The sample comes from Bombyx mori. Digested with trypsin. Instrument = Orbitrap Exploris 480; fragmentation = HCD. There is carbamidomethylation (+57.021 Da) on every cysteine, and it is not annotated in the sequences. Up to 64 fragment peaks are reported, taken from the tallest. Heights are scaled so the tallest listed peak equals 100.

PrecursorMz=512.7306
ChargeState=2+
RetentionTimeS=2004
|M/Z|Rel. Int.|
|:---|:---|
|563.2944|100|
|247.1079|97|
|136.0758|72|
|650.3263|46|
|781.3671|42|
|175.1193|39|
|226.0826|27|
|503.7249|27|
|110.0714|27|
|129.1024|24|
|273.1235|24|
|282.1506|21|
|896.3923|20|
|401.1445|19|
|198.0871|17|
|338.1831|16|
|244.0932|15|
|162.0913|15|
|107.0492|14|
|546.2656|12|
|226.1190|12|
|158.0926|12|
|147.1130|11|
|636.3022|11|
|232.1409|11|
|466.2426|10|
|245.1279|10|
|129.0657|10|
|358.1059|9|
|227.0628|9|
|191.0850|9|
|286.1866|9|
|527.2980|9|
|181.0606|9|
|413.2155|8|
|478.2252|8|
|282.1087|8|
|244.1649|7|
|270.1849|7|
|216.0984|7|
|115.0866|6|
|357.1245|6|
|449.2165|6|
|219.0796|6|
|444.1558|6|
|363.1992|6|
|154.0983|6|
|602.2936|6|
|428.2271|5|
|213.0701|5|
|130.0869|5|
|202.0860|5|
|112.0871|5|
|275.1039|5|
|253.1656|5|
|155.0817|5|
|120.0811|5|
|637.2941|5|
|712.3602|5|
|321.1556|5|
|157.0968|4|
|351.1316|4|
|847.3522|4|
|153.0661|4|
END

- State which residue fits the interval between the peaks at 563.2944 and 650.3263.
  Difference 87.0319, in line with serine (S) (residue mass 87.0320).

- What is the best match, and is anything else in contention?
  QDMSPQYR
Probability: 99%

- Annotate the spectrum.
  imm(R-NH3) (112.09), imm(Y) (136.08), y1-NH3 (158.09), y1 (175.12), internal MS-CO (191.09), a2 (216.10), internal MS (219.08), b2-H2O (226.08), internal PQ (226.12), b2 (244.09), y4 2+ (282.15), y2-NH3 (321.16), y2 (338.18), b3-H2O (357.12), b3-NH3 (358.11), b4-H2O (444.16), y3-NH3 (449.22), y3 (466.24), precursor-H2O 2+ (503.72), y4-NH3 (546.27), y4 (563.29), y5 (650.33), y6 (781.37), y7 (896.39)